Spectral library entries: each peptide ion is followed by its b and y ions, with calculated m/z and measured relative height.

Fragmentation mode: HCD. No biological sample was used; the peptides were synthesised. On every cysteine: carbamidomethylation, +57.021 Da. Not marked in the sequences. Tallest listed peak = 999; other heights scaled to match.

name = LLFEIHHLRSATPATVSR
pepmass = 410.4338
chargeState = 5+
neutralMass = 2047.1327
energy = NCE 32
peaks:
175.12; 659 y1+
227.18; 375 b2+
231.64; 48 y4++
262.15; 999 y2+
361.22; 751 y3+
462.27; 687 y4+
503.29; 127 b4+
523.29; 97 y10++
533.30; 106 y5+
563.31; 70 b15+++
580.34; 102 b9++
630.36; 86 y6+
648.36; 139 y12++
659.37; 107 b11++
709.90; 198 b12++
753.43; 46 b6+
793.94; 53 b14++

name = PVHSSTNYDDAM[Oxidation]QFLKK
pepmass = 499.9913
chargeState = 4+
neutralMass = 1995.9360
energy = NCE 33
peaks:
147.11; 999 y1+
167.60; 119 b3++
197.13; 113 b2+
211.11; 255 b4++
254.63; 268 b5++
275.21; 821 y2+
305.15; 34 b6++
332.21; 28 y5++
334.19; 913 b3+
362.17; 234 b7++
388.29; 489 y3+
405.73; 259 y6++
425.54; 29 y10+++
441.25; 621 y7++
443.71; 85 b8++
498.76; 591 y8++
501.22; 142 b9++
508.25; 310 b5+
535.36; 625 y4+
556.28; 941 y9++
558.73; 277 b10++
594.25; 96 b11++
600.95; 50 y15+++
617.62; 30 b16+++
637.81; 597 y10++
663.42; 479 y5+
667.77; 30 b12++
694.83; 194 y11++
723.34; 853 b7+
745.35; 49 y12++
810.45; 344 y6+
881.49; 221 y7+
886.41; 34 b8+
996.52; 220 y8+
1111.55; 191 y9+

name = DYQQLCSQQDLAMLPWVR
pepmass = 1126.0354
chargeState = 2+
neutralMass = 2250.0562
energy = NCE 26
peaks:
175.12; 64 y1+
274.19; 34 y2+
279.10; 16 b2+
407.16; 43 b3+
460.27; 24 y3+
535.21; 94 b4+
557.32; 999 y4+
648.30; 139 b5+
670.40; 271 y5+
801.44; 160 y6+
808.33; 50 b6+
872.48; 144 y7+
895.36; 19 b7+
922.96; 45 y15++
985.57; 44 y8+
986.99; 32 y16++
1023.42; 32 b8+
1100.59; 70 y9+
1151.48; 34 b9+
1228.65; 81 y10+
1266.51; 25 b10+
1356.71; 37 y11+
1379.59; 39 b11+
1443.74; 93 y12+
1450.63; 59 b12+
1581.67; 47 b13+
1603.77; 96 y13+
1694.75; 47 b14+
1716.86; 22 y14+

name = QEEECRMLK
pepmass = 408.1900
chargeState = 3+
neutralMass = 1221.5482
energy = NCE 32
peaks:
147.11; 999 y1+
258.11; 24 b2+
260.20; 185 y2+
274.17; 75 y4++
354.19; 402 y5++
391.24; 97 y3+
418.71; 195 y6++
483.23; 179 y7++
538.73; 332 b8++
547.34; 71 y4+
547.75; 47 y8++
707.37; 172 y5+
836.41; 74 y6+

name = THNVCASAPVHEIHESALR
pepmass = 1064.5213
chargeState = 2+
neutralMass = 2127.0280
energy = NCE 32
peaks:
175.12; 83 y1+
239.11; 442 b2+
353.16; 448 b3+
446.27; 168 y4+
452.23; 262 b4+
575.31; 96 y5+
612.26; 168 b5+
683.29; 107 b6+
712.37; 183 y6+
770.33; 136 b7+
825.46; 215 y7+
838.91; 160 y15++
841.36; 148 b8+
888.45; 111 y16++
945.47; 410 y17++
954.50; 153 y8+
1014.00; 132 y18++
1091.56; 136 y9+
1287.68; 999 y11+
1358.72; 252 y12+
1445.75; 282 y13+
1516.79; 185 y14+
1676.82; 278 y15+
1682.77; 100 b15+
1775.89; 164 y16+

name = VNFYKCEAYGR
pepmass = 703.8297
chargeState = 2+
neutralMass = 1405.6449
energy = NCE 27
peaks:
175.12; 61 y1+
214.12; 748 b2+
232.14; 160 y2+
361.19; 567 b3+
395.20; 109 y3+
442.21; 140 y7++
466.24; 225 y4+
523.74; 239 y8++
524.25; 204 b4+
588.26; 14 b9++
595.28; 200 y5+
597.27; 887 y9++
652.35; 27 b5+
654.30; 796 y10++
755.31; 999 y6+
812.38; 56 b6+
883.41; 792 y7+
941.42; 70 b7+
1012.46; 40 b8+
1046.47; 584 y8+
1175.52; 29 b9+
1193.54; 317 y9+
1232.54; 18 b10+
1307.58; 26 y10+

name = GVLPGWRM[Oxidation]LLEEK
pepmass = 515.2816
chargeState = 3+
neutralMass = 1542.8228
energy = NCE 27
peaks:
147.11; 37 y1+
157.10; 135 b2+
270.18; 76 b3+
276.16; 47 y2+
405.20; 11 y3+
518.28; 10 y4+
560.79; 8 y8++
589.31; 67 y9++
637.83; 999 y10++
694.37; 268 y11++
1177.60; 6 y9+

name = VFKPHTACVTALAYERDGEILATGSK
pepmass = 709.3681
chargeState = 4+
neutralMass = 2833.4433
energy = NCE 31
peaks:
147.11; 248 y1+
234.14; 129 y2+
247.14; 281 b2+
261.15; 42 b7+++
291.17; 253 y3+
391.22; 89 b7++
392.21; 305 y4+
463.25; 318 y5+
471.24; 357 b8++
520.77; 83 b9++
571.29; 152 b10++
573.81; 81 y11++
576.34; 120 y6+
606.81; 167 b11++
609.35; 88 b5+
638.33; 146 y12++
663.36; 55 b12++
685.35; 53 y19+++
698.87; 90 b13++
719.86; 507 y13++
755.38; 999 y14++
781.44; 89 b7+
788.39; 252 y22+++
811.92; 709 y15++
815.09; 237 b22+++
820.74; 313 y23+++
847.44; 784 y16++
863.44; 543 y24+++
875.48; 85 y9+
897.97; 773 y17++
912.47; 238 y25+++
941.47; 134 b8+
947.50; 255 y18++
1027.51; 218 y19++
1113.56; 156 y21++
1212.62; 75 b11+

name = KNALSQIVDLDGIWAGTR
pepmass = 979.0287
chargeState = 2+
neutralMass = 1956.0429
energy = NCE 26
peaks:
175.12; 101 y1+
243.15; 100 b2+
276.17; 23 y2+
314.18; 92 b3+
333.19; 184 y3+
404.23; 236 y4+
427.27; 289 b4+
514.30; 148 b5+
590.30; 457 y5+
642.36; 228 b6+
703.39; 50 y6+
755.44; 523 b7+
760.41; 999 y7+
854.51; 459 b8+
875.44; 382 y8+
914.98; 187 y17++
969.54; 644 b9+
988.52; 717 y9+
1082.62; 204 b10+
1103.55; 632 y10+
1197.65; 529 b11+
1202.62; 805 y11+
1315.70; 350 y12+
1367.75; 184 b13+
1443.76; 134 y13+
1530.79; 319 y14+
1643.88; 67 y15+
1714.91; 30 y16+
1828.96; 26 y17+

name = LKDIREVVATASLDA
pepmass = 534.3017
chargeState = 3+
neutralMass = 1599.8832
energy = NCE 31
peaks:
205.08; 999 y2+
242.19; 51 b2+
318.17; 48 y3+
357.21; 54 b3+
427.76; 29 b7++
477.29; 106 b8++
512.81; 262 b9++
563.33; 403 b10++
598.85; 447 b11++
626.40; 25 b5+
642.37; 616 b12++
698.91; 73 b13++
755.44; 17 b6+
756.43; 126 b14++
854.51; 67 b7+
953.58; 121 b8+
1024.61; 124 b9+
1125.66; 35 b10+
1196.70; 29 b11+
1283.73; 30 b12+

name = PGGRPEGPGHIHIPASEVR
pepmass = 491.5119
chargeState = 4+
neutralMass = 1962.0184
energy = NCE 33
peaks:
155.08; 124 b2+
175.12; 124 y1+
212.10; 23 b3+
274.19; 129 y2+
314.82; 31 b10+++
329.68; 266 y6++
374.69; 128 b8++
398.20; 488 b12+++
435.90; 97 b13+++
468.25; 44 b14+++
471.73; 526 b10++
490.26; 86 y4+
491.93; 83 b15+++
528.27; 230 b11++
561.30; 181 y5+
596.80; 294 b12++
622.66; 200 y18+++
651.32; 58 b7+
653.34; 88 b13++
658.35; 999 y6+
771.44; 89 y7+
805.40; 64 b9+
908.49; 38 y8+
942.45; 47 b10+
1055.54; 47 b11+

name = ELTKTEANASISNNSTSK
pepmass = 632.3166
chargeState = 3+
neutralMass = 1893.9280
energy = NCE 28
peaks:
147.11; 13 y1+
234.14; 29 y2+
243.13; 52 b2+
335.19; 29 y3+
344.18; 8 b3+
369.17; 23 y7++
422.22; 37 y4+
425.72; 66 y8++
444.23; 40 b8++
469.23; 21 y9++
472.28; 3 b4+
479.75; 70 b9++
504.75; 15 y10++
523.26; 33 b10++
536.27; 64 y5+
573.32; 4 b5+
597.29; 7 y12++
623.32; 23 b12++
650.31; 177 y6+
702.37; 17 b6+
737.34; 999 y7+
773.40; 41 b7+
776.38; 14 y15++
826.91; 80 y16++
850.43; 306 y8+
887.45; 47 b8+
937.46; 246 y9+
958.48; 42 b9+
1008.50; 41 y10+
1045.52; 64 b10+
1122.54; 7 y11+
1158.60; 3 b11+

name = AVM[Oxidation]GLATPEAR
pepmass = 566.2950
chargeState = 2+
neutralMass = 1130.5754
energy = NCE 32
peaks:
171.11; 213 b2+
175.12; 71 y1+
246.16; 180 y2+
287.15; 8 y5++
318.15; 383 b3+
375.17; 135 b4+
472.25; 418 y4+
481.24; 106 y9++
488.25; 51 b5+
530.78; 24 y10++
559.29; 22 b6+
573.30; 391 y5+
644.34; 999 y6+
660.34; 16 b7+
757.42; 183 y7+
814.44; 795 y8+
961.48; 181 y9+